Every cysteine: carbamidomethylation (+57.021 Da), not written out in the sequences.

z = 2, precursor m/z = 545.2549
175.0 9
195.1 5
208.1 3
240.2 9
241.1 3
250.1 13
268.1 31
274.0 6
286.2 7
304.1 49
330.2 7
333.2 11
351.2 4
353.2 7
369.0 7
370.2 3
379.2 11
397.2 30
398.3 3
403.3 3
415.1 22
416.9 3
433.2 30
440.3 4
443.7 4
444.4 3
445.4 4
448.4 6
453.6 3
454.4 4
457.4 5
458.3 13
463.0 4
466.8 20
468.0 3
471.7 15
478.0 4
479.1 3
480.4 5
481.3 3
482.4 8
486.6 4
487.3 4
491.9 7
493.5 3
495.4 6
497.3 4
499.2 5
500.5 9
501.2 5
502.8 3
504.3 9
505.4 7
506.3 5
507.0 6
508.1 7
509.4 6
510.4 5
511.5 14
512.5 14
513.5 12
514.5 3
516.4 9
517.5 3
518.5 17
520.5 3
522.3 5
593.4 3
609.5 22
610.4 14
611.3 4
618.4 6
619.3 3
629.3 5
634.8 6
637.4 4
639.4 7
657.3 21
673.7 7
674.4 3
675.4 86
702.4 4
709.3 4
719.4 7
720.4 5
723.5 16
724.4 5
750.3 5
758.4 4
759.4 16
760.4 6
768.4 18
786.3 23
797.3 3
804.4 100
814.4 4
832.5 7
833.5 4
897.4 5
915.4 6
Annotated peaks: 175.0 = y_1 | 304.1 = y_2 | 433.2 = y_3 | 675.4 = y_5 | 804.4 = y_6 | 466.8 = y_7^2 | 415.1 = b_3 | 657.3 = b_5 | 786.3 = b_6 | 268.1 = b_2-18 | 397.2 = b_3-18 | 639.4 = b_5-18 | 768.4 = b_6-18 | 897.4 = b_7-18 | 398.3 = b_3-18 M+1
Plausible peptides:
* (+27.99)-EKEELEER 65%
* EK(+27.99)EELEER 20%
* something else 15%
Same sequence; the site is what is uncertain.

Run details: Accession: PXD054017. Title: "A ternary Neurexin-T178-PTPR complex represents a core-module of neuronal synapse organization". Species in the dataset: Mus musculus and Rattus norvegicus. The sample: material: brain membrane fraction; treatment: affinity purification with anti-NRX1A; method: Orbitrap Elite, CID top10. Cleavage enzyme: trypsin. Fragment ions were generated by CID. Fragments were measured at unit resolution, so match them within 0.5 m/z.